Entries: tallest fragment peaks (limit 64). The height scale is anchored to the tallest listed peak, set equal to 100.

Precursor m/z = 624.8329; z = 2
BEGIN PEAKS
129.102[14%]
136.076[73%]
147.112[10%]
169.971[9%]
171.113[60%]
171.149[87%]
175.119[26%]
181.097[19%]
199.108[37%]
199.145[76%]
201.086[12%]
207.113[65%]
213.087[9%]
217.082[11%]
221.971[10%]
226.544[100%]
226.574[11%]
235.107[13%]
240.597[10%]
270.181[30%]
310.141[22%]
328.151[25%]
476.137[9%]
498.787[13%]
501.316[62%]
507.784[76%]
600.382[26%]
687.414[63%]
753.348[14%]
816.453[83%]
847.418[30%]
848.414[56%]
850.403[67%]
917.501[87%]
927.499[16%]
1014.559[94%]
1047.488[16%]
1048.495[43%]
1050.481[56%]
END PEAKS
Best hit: AYPTESVGVVAR, 0.99
PTMs: none
Chemical formula: C55H89N15O18
Theoretical neutral mass: 1247.6510 Da
Bond coverage: 7 of 11
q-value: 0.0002
Measured neutral mass: 1247.651 Da
Order not fixed by the main ion series: A1-Y2, G8-A11
Peak labels:
* 175.119 = y1
* 501.316 = y5
* 600.382 = y6
* 687.414 = y7
* 816.453 = y8
* 917.501 = y9
* 1014.559 = y10
* 507.784 = y10(2+)
* 235.107 = b2
* 498.787 = y10-H2O(2+)
* 207.113 = a2
* 171.113 = internal VA
* 171.149 = internal VV-CO
* 181.097 = internal PT-H2O
* 199.108 = internal PT
* 199.145 = internal VV
* 217.082 = internal ES
* 270.181 = internal VVA
* 310.141 = internal PTE-H2O
* 328.151 = internal PTE
* 136.076 = imm. Y

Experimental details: The biological source of the sample is Fomitopsis pinicola. Enzymatic digestion was performed using trypsin. Spectra from Orbitrap Exploris 480.